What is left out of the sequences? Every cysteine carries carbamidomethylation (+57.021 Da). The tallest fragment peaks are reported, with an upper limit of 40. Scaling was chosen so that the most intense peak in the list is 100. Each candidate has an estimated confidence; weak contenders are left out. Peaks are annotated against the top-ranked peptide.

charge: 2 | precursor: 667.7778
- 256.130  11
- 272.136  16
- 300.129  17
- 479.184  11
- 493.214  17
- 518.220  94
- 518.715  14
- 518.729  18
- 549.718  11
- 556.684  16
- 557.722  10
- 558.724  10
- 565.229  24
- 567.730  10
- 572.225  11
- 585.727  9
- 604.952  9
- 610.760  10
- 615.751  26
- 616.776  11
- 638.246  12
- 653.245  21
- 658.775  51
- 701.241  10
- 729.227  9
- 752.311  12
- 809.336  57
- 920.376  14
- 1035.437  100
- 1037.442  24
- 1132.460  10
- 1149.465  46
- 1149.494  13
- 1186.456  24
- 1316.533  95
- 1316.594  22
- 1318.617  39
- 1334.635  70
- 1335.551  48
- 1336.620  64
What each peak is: 493.214 y4, 653.245 y5 +C, 752.311 y6 +V, 809.336 y7 +G, 1035.437 y9 +PE, 518.220 y9 2+, 1149.465 y10 +N, 610.760 y11 2+ +A, 300.129 b3 +NAN, 920.376 y8-H2O, 1132.460 y10-NH3, 565.229 b6-H2O, 272.136 a3, 658.775 p-H2O 2+
Peptide: NANPEGVCTCGR
Reliability: 99%
Mods: only the fixed ones
Theoretical neutral mass: 1333.5503 Da
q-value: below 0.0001
From protein: Transcriptional activator HAA1 (HAA1, Q12753)
Position in protein: 54-65
Taxon: Saccharomyces cerevisiae
Order not shown by the fragments: P4-E5, T9-R12

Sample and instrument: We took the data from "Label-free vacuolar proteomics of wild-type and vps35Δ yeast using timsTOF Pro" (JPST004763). Sample: Saccharomyces cerevisiae. Experimental condition: strain: BY4741; material: isolated vacuoles; genotype: vps35 deletion; time: stationary phase. Digestion: trypsin. Spectra were acquired on timsTOF Pro.